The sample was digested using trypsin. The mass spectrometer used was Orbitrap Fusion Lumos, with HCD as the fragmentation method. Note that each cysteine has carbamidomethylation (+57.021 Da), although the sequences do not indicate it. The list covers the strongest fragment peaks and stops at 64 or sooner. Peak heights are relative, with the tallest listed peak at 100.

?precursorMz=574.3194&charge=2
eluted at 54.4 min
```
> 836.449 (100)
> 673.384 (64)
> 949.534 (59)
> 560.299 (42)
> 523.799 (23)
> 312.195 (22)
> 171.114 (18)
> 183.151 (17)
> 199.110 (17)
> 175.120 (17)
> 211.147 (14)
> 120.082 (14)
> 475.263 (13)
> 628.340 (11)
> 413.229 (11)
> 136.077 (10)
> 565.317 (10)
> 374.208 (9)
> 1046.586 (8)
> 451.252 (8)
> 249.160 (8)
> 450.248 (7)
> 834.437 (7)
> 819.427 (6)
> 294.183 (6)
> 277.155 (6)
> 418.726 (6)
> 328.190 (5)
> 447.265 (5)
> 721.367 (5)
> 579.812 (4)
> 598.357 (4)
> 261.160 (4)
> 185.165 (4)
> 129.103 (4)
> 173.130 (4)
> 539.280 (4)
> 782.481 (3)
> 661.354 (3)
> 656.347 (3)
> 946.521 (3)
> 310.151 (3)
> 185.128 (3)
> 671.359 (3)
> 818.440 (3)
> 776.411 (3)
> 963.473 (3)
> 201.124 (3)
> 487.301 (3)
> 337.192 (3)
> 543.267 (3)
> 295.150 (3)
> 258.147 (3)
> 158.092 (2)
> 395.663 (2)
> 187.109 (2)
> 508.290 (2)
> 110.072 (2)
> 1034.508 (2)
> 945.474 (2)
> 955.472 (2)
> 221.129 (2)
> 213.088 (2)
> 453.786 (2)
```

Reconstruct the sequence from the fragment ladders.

The precursor appears at m/z 574.3194 with charge 2+; its neutral mass is 1146.624 Da.

y series, reading in from the C-terminus, initial value water plus a proton (19.018):
y1 175.120: +156.102 = R
y3 413.229: +238.109 = tentatively H + T, order unknown
y4 560.299: +147.070 = F
y5 673.384: +113.085 = L/I
y7 949.534: +276.150 = tentatively L/I + Y, order unknown
y8 1046.586: +97.052 = P
Step from the final y ion to the whole peptide (MH+): 101.05 = T

b series, N-terminal end first, starting from the mass of a proton (1.007):
b2 199.110: +198.103 = tentatively P + T, order unknown
b3 312.195: +113.085 = L/I
b4 475.263: +163.068 = Y

Partial sequence: TPLYLF[gap 238.109]R. Read L as L or I.

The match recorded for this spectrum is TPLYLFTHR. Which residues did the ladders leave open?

TH weighs 238.107, for the gap of 238.109.
Peptide mass: 1146.619 Da (calculated).

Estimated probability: 0.99
Matched peaks:
immonium H 110.072
immonium F 120.082
immonium Y 136.077
y1-NH3 158.092
a2 171.114
y1 175.120
internal PL-CO 183.151
b2 199.110
internal PL 211.147
internal LY-CO 249.160
internal LF 261.160
internal LY 277.155
b3-H2O 294.183
y2-NH3 295.150
b3 312.195
y5-H2O²⁺ 328.190
y5²⁺ 337.192
internal PLY 374.208
y3 413.229
y6²⁺ 418.726
a4 447.265
b4 475.263
y8²⁺ 523.799
y4-NH3 543.267
y4 560.299
prec-H2O²⁺ 565.317
y5 673.384
y6-NH3 819.427
y7 949.534
y8 1046.586